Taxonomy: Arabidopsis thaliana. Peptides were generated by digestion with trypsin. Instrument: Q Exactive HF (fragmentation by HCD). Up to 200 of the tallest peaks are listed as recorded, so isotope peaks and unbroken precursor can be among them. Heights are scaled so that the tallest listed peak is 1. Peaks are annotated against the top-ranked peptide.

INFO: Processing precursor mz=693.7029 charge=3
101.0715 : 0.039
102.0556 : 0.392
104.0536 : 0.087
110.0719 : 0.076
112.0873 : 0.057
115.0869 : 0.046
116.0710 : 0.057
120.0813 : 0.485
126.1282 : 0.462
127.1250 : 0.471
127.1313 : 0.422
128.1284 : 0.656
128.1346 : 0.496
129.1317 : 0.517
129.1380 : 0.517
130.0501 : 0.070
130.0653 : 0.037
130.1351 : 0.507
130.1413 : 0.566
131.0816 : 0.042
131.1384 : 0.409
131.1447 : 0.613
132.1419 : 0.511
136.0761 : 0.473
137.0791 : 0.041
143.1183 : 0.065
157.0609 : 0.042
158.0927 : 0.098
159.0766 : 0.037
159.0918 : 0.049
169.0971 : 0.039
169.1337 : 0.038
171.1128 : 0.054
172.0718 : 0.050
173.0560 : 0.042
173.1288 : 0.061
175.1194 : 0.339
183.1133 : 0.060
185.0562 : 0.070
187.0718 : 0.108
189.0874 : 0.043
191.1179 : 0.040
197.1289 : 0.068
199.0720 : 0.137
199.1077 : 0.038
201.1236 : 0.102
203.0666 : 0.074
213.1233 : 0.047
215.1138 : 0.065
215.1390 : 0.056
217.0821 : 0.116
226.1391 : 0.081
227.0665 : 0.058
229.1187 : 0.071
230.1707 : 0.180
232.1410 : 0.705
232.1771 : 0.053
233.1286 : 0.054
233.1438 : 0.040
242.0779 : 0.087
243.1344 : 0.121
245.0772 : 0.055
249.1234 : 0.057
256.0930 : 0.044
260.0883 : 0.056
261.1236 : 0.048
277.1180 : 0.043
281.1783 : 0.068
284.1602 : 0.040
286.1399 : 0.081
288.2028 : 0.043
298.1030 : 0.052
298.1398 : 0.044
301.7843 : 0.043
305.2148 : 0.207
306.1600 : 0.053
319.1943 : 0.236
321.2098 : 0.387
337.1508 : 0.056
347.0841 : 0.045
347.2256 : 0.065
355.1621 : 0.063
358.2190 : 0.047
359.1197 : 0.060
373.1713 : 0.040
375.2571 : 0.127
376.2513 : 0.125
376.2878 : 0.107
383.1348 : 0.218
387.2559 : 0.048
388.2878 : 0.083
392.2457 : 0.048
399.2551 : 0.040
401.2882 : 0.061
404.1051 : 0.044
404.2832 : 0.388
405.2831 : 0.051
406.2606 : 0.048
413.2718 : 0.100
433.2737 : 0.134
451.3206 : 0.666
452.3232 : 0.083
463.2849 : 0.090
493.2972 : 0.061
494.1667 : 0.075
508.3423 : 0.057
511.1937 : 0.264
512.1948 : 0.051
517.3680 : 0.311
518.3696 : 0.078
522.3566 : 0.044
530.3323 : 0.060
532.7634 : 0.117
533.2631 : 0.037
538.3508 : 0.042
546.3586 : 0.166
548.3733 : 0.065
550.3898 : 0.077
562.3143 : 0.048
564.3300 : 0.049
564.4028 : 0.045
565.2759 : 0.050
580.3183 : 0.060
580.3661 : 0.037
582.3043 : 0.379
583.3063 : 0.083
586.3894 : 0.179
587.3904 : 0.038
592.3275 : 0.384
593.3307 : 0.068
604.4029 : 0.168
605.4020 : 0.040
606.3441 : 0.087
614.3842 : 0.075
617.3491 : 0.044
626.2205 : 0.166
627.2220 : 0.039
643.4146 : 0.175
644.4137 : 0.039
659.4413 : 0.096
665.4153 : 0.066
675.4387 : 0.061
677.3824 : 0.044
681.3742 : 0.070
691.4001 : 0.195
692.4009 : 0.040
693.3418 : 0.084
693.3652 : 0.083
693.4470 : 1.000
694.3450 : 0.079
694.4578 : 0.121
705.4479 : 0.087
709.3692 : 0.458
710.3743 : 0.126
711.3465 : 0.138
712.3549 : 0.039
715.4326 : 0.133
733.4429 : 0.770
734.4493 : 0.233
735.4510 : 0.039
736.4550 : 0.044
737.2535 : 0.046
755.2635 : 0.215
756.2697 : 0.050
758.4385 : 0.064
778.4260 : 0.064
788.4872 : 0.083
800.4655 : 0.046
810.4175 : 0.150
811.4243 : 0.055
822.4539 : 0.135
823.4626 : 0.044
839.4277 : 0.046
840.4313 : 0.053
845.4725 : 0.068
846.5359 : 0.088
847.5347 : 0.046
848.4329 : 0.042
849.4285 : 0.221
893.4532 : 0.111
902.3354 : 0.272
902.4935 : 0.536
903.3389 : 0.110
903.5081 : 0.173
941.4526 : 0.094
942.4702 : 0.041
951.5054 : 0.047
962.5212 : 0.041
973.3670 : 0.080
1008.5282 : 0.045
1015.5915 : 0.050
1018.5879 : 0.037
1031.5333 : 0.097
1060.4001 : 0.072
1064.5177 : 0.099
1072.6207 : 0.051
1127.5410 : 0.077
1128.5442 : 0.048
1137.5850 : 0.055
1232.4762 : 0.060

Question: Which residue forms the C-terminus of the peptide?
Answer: It is arginine (R).

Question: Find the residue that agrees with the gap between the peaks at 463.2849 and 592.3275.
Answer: Difference 129.0426, in line with glutamate (E) (residue mass 129.0426).

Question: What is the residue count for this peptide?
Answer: Residues: 17.

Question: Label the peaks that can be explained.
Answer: 128.1284 -> reporter ion | 131.1447 -> reporter ion | 130.1413 -> reporter ion | 902.4935 -> y(8) | 129.1317 -> reporter ion | 129.1380 -> reporter ion | 132.1419 -> reporter ion | 130.1351 -> reporter ion | 128.1346 -> reporter ion | 127.1250 -> reporter ion | 126.1282 -> reporter ion | 127.1313 -> reporter ion | 131.1384 -> reporter ion | 102.0556 -> imm(E) | 592.3275 -> b(3) | 175.1194 -> y(1) | 305.2148 -> cleaved tag | 691.4001 -> b(4) | 643.4146 -> y(5) | 376.2513 -> b(1) | 893.4532 -> b(6) | 1064.5177 -> b(8) | 158.0927 -> y(1)-NH3 | 463.2849 -> b(2) | 593.3307 -> b(3) iso1 | 845.4725 -> y(7) | 758.4385 -> y(6) | 778.4260 -> b(5) | 401.2882 -> y(3) | 530.3323 -> y(4) | 112.0873 -> imm(R-NH3) | 564.3300 -> a(3) | 288.2028 -> y(2) | 692.4009 -> b(4) iso1 | 644.4137 -> y(5) iso1

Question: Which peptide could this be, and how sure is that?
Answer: [TMTpro]-ASEVSDNGIGSDIELLR (confidence 99%)

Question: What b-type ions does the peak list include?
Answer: b1, b2, b3, b4, b5, b6 and b8.

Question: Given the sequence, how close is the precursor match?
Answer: Since the calculated m/z is 693.7011, the error works out to +2.5 ppm.